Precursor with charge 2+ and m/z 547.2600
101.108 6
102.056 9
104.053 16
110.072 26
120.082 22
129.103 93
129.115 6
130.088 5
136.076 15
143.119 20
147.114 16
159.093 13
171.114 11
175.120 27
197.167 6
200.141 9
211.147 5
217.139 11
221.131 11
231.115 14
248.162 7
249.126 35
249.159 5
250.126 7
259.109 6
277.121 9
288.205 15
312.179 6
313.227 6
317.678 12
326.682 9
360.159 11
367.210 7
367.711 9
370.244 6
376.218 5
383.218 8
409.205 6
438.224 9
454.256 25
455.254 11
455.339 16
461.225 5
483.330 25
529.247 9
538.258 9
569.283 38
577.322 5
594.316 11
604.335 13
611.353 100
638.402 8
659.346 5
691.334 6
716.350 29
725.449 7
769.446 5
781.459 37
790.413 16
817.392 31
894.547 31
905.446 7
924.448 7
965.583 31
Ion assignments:
102.056: a1
110.072: H immonium
120.082: F immonium
129.115: R immonium
175.120: y1
249.126: a2
259.109: b2-H2O
277.121: b2
312.179: y2
360.159: b3-H2O
383.218: y3
409.205: y7++
454.256: y4
538.258: precursor-H2O++
569.283: y5
716.350: y6
817.392: y7
Leading candidate: EFTFDAAHR
Match confidence: 99%
Modified residues: none
Formula: C49H68N14O15
Calculated mass: 1092.4989 Da
Species: Acididesulfobacillus acetoxydans
Observed mass: 1092.505 Da
Order not shown by the fragments: E1-F2
Probably mixed in: KALGIPPEIR, 2+, precursor 547.34. Ions: b2 200.141, y2 288.205, b3 313.227, b4 370.244, b5 483.330, y5 611.353, y7 781.459, y8 894.547, y9 965.583

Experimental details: The sample analysed here came from Acididesulfobacillus acetoxydans. Experimental condition: strain: DSM 29876; material: cells; medium: anoxic basal medium with glycerol and yeast extract; time: mid-exponential phase; treatment: nitrate as electron acceptor (20 mM nitrate). Proteins were digested with trypsin. Measured on Orbitrap Exploris 480 (HCD).